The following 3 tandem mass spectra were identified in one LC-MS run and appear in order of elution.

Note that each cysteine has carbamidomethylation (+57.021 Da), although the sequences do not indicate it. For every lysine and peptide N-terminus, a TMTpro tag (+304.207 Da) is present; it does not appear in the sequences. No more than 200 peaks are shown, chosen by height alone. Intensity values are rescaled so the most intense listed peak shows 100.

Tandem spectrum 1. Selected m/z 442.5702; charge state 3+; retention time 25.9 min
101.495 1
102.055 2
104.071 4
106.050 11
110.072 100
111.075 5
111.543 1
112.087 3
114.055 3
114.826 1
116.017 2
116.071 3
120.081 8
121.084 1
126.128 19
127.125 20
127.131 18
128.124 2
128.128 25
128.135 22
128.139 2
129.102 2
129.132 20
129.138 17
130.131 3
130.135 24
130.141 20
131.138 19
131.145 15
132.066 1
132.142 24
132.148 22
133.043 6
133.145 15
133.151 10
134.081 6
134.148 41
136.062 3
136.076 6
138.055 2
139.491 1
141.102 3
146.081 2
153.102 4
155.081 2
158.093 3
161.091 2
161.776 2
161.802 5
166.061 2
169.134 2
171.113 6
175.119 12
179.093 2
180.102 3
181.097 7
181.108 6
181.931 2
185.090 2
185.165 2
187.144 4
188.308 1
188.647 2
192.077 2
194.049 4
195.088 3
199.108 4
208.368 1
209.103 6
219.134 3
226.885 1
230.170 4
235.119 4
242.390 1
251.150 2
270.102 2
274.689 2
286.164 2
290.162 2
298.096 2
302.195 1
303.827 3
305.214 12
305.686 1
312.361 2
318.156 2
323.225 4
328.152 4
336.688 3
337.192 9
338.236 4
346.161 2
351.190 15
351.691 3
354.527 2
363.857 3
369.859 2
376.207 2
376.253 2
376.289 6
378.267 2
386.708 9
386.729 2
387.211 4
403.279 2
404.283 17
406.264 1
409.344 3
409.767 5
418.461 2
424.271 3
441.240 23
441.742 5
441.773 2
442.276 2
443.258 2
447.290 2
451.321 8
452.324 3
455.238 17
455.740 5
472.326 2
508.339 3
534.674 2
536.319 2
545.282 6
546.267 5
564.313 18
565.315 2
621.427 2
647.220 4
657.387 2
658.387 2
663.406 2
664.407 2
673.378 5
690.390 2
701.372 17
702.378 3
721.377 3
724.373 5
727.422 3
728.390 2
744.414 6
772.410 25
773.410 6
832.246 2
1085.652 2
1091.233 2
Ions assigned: 106.050 y1 | 110.072 immonium H | 111.075 immonium H+i | 126.128 reporter ion | 127.125 reporter ion | 127.131 reporter ion | 128.124 reporter ion | 128.128 reporter ion | 128.135 reporter ion | 128.139 reporter ion | 129.132 reporter ion | 129.138 reporter ion | 130.131 reporter ion | 130.135 reporter ion | 130.141 reporter ion | 131.138 reporter ion | 131.145 reporter ion | 132.142 reporter ion | 132.148 reporter ion | 133.043 immonium C(cam) | 133.145 reporter ion | 133.151 reporter ion | 134.148 reporter ion | 171.113 int. PT-CO | 181.097 int. PT-H2O | 181.108 int. HA-CO | 199.108 int. PT | 209.103 int. HA | 219.134 y2 | 235.119 int. HP | 270.102 int. CH-CO | 298.096 int. CH | 305.214 intact tag | 346.161 int. HAH | 351.190 b3(2+) | 351.691 b3(2+)+i | 376.289 a1 | 386.708 b4(2+) | 387.211 b4(2+)+i | 404.283 b1 | 455.238 b5(2+) | 455.740 b5(2+)+i | 536.319 a2 | 545.282 b7-H2O(2+) | 564.313 b2 | 565.315 b2+i | 673.378 a3 | 701.372 b3 | 702.378 b3+i | 744.414 a4 | 772.410 b4 | 773.410 b4+i
Proposed peptides:
1. VCHAHPTLS	confident
Formula: C51[13C]7H93N15[15N]2O16S
Calculated mass: 1324.6882 Da

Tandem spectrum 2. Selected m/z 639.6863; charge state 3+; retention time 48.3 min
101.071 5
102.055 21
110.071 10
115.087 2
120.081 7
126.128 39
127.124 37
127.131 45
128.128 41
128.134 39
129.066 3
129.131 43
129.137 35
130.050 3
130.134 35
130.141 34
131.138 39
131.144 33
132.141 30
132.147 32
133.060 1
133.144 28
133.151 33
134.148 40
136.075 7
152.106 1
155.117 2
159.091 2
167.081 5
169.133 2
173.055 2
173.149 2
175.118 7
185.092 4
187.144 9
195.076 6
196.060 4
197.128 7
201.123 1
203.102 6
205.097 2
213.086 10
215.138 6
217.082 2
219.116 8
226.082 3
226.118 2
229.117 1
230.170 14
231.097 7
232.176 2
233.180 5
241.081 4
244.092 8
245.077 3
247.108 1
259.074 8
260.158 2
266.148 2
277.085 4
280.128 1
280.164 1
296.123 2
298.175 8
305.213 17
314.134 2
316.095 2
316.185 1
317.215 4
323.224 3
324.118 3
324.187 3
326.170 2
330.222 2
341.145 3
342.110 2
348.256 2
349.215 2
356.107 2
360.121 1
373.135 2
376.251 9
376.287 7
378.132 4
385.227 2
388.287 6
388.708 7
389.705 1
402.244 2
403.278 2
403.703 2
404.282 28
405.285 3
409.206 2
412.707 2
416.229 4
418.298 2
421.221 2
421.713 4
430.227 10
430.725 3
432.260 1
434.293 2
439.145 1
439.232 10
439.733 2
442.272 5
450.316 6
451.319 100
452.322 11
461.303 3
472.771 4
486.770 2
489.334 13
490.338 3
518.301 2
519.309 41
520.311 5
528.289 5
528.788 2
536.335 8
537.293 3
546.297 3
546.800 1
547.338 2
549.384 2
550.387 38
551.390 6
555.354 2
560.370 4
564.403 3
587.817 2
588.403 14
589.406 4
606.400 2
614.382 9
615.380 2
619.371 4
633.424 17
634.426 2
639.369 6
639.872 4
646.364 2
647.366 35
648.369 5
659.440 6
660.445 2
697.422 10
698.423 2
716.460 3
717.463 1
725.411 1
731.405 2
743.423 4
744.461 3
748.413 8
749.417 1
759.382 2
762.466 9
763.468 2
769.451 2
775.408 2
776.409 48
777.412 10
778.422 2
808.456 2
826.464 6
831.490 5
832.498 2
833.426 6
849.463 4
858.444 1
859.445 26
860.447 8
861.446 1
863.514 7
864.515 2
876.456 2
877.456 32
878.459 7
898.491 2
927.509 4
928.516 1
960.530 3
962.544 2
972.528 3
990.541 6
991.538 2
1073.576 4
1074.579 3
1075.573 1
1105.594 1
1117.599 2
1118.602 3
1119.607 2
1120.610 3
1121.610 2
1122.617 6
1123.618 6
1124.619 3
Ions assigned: 101.071 immonium Q | 102.055 immonium E | 126.128 reporter ion | 127.124 reporter ion | 127.131 reporter ion | 128.128 reporter ion | 128.134 reporter ion | 129.131 reporter ion | 129.137 reporter ion | 130.134 reporter ion | 130.141 reporter ion | 131.138 reporter ion | 131.144 reporter ion | 132.141 reporter ion | 132.147 reporter ion | 133.144 reporter ion | 133.151 reporter ion | 134.148 reporter ion | 187.144 int. TL-CO | 197.128 int. TL-H2O | 203.102 int. ET-CO | 213.086 int. ET-H2O | 215.138 int. TL | 219.116 int. M(ox)V-CO | 231.097 int. ET | 244.092 int. DQ | 247.108 int. M(ox)V | 259.074 int. EM(ox)-H2O | 277.085 int. EM(ox) | 298.175 int. TLT-H2O | 305.213 intact tag | 316.185 int. TLT | 317.215 y3-CH4SO(2+) | 349.215 y3(2+) | 360.121 int. TEM(ox)-H2O | 373.135 int. DQE | 376.287 a1 | 378.132 int. TEM(ox) | 404.282 b1 | 405.285 b1+i | 434.293 y1-NH3 | 451.319 y1 | 452.322 y1+i | 519.309 b2 | 520.311 b2+i | 550.387 y2 | 551.390 y2+i | 619.371 a3 | 633.424 y3-CH4SO | 634.426 y3-CH4SO+i | 647.366 b3 | 648.369 b3+i | 697.422 y3 | 698.423 y3+i | 748.413 a4 | 749.417 a4+i | 759.382 b4-NH3 | 762.466 y4-CH4SO | 763.468 y4-CH4SO+i | 776.409 b4 | 777.412 b4+i | 778.422 b4+2i | 808.456 y4-H2O | 826.464 y4 | 849.463 a5 | 859.445 b5-H2O | 860.447 b5-H2O+i | 861.446 b5-H2O+2i | 863.514 y5-CH4SO | 864.515 y5-CH4SO+i | 877.456 b5 | 878.459 b5+i | 927.509 y5 | 928.516 y5+i | 962.544 a6 | 972.528 b6-H2O | 990.541 b6 | 991.538 b6+i | 1073.576 b7-H2O | 1074.579 b7-H2O+i
Proposed peptides:
1. VDQETLTEM(ox)VK	confident
Formula: C70[13C]14H143N15[15N]4O28S
Calculated mass: 1916.0422 Da

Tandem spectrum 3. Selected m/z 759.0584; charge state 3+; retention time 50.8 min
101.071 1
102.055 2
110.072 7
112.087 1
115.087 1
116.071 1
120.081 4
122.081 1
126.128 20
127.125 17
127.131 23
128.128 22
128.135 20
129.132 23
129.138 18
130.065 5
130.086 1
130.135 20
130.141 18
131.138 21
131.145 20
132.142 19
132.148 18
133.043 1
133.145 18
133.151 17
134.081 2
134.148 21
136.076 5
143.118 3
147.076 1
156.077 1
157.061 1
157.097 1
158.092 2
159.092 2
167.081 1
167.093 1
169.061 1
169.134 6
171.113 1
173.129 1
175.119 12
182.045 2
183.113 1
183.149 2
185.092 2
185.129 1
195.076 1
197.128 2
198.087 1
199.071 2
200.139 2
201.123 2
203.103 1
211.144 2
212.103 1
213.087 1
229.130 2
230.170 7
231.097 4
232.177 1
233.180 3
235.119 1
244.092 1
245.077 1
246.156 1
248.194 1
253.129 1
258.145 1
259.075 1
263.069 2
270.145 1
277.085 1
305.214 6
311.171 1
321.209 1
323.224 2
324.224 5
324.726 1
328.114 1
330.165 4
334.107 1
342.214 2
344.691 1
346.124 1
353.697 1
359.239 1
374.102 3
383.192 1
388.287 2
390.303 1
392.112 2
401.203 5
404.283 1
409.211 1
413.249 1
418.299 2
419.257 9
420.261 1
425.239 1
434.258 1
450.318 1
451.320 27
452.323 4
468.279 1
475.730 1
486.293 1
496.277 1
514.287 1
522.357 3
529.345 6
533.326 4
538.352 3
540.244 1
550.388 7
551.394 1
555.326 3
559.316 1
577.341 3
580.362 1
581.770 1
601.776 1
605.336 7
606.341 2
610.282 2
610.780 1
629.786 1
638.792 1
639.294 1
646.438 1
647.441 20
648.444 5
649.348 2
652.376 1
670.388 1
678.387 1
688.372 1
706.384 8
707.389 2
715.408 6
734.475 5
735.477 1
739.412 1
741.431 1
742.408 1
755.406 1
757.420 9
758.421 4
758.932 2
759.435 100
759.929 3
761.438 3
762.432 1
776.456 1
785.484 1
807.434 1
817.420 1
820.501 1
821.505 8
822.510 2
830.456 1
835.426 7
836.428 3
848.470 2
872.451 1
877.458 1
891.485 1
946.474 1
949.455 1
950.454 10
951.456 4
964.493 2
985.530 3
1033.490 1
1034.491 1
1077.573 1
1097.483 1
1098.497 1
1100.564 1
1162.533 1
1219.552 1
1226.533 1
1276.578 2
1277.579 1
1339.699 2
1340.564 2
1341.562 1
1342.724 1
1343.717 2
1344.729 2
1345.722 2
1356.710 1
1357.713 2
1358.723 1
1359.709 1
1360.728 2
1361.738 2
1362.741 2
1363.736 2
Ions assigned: 102.055 immonium E | 126.128 reporter ion | 127.125 reporter ion | 127.131 reporter ion | 128.128 reporter ion | 128.135 reporter ion | 129.132 reporter ion | 129.138 reporter ion | 130.135 reporter ion | 130.141 reporter ion | 131.138 reporter ion | 131.145 reporter ion | 132.142 reporter ion | 132.148 reporter ion | 133.145 reporter ion | 133.151 reporter ion | 134.148 reporter ion | 159.092 immonium W | 244.092 int. EGG | 258.145 int. GIS | 305.214 intact tag | 324.224 y3(2+) | 324.726 y3(2+)+i | 328.114 int. TED-H2O | 334.107 int. M(ox)EG | 346.124 int. TED | 374.102 int. EDM(ox)-H2O | 392.112 int. EDM(ox) | 419.257 b1 | 420.261 b1+i | 451.320 y1 | 452.323 y1+i | 550.388 y2 | 551.394 y2+i | 577.341 a2 | 605.336 b2 | 606.341 b2+i | 647.441 y3 | 648.444 y3+i | 678.387 a3 | 688.372 b3-H2O | 706.384 b3 | 707.389 b3+i | 734.475 y4 | 735.477 y4+i | 807.434 a4 | 817.420 b4-H2O | 821.505 y5 | 822.510 y5+i | 835.426 b4 | 836.428 b4+i | 950.454 b5 | 951.456 b5+i | 1033.490 b6-CH4SO | 1034.491 b6-CH4SO+i | 1097.483 b6 | 1162.533 b7-CH4SO | 1219.552 b8-CH4SO | 1226.533 b7 | 1276.578 b9-CH4SO | 1277.579 b9-CH4SO+i | 1340.564 b9 | 1341.562 b9+i
Proposed peptides:
1. NWTEDM(ox)EGGISSPVK at M+1	confident
Formula: C86[13C]14H158N20[15N]4O33S
Calculated mass: 2273.1495 Da

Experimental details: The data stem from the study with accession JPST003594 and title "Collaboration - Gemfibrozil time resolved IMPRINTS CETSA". The sample comes from Homo sapiens. Time-resolved IMPRINTS-CETSA (thermal shift proteomics) study of PC3 prostate cancer cells treated with 1 mM gemfibrozil, to find proteins whose thermal stability changes over time after treatment. DMSO control and four treatment times (30 min, 2 h, 6 h, 12 h) in three biological replicates were TMT16-multiplexed per heating temperature and fractionated before LC-MS. Conditions of this sample: strain: PC3; fraction: 7. Protease: trypsin. For these measurements the instrument was Q Exactive and fragmentation was done by HCD.